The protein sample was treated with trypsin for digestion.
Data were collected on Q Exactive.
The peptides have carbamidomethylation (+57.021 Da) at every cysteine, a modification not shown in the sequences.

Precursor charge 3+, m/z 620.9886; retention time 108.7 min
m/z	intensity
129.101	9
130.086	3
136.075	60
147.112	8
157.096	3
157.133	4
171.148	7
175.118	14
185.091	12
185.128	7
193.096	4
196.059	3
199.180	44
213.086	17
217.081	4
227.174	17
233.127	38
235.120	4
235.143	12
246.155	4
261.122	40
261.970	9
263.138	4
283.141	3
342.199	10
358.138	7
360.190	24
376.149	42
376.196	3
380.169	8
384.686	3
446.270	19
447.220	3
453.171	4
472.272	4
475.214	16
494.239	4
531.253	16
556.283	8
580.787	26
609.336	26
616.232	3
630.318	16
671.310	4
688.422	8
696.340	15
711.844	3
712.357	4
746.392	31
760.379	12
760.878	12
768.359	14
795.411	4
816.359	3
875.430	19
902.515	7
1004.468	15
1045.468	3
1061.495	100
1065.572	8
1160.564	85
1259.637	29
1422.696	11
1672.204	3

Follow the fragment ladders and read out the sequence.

The precursor ion at m/z 620.9886 carries charge 3+, so its neutral mass is 1859.944 Da.

Starting from water plus a proton (19.018), the y series reads from the C-terminus:
y1 175.118: +156.100 = R
y2 246.155: +71.037 = A
y4 446.270: +200.115 = maybe L/I + S, or T + V; order not shown
y5 609.336: +163.066 = Y
y6 746.392: +137.056 = H
y7 875.430: +129.038 = E
y8 1004.468: +129.038 = E
y9 1061.495: +57.027 = G
y10 1160.564: +99.069 = V
y11 1259.637: +99.073 = V
y12 1422.696: +163.059 = Y
Gap between the last y ion and the whole peptide (MH+): 438.26 = a gap that this step does not resolve

The b series is read from the N-terminus and starts from a proton (1.007):
b2 227.174: +226.167 = maybe L/I + L/I
b3 342.199: +115.025 = D

Joining the ladders at b 342.199 and y 1422.696: 97.06 = P

The steps fix [226.167]DPYVVGEEHY[200.115]AR, where a mass stands for residues that they leave open.

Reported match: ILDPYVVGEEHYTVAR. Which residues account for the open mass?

226.167 = IL (calculated 226.168)
200.115 = TV (calculated 200.116)
Whole peptide: calculated 1859.942 Da, measured 1859.944.

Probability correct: 99%
Assignments:
129.101,internal-VG-CO
136.075,Imm-Y
157.096,internal-VG
175.118,y1
185.091,internal-DP-CO
199.180,a2
213.086,internal-DP
227.174,b2
233.127,internal-PY-CO
235.143,internal-YV-CO
246.155,y2
261.122,internal-PY
263.138,internal-YV
342.199,b3
360.190,internal-PYV
376.149,internal-DPY
446.270,y4
453.171,internal-GEEH
475.214,internal-DPYV
531.253,y9++
580.787,y10++
609.336,y5
630.318,y11++
711.844,y12++
746.392,y6
760.379,y13++
760.878,y13++ isotope
875.430,y7
1004.468,y8
1061.495,y9
1160.564,y10
1259.637,y11
1422.696,y12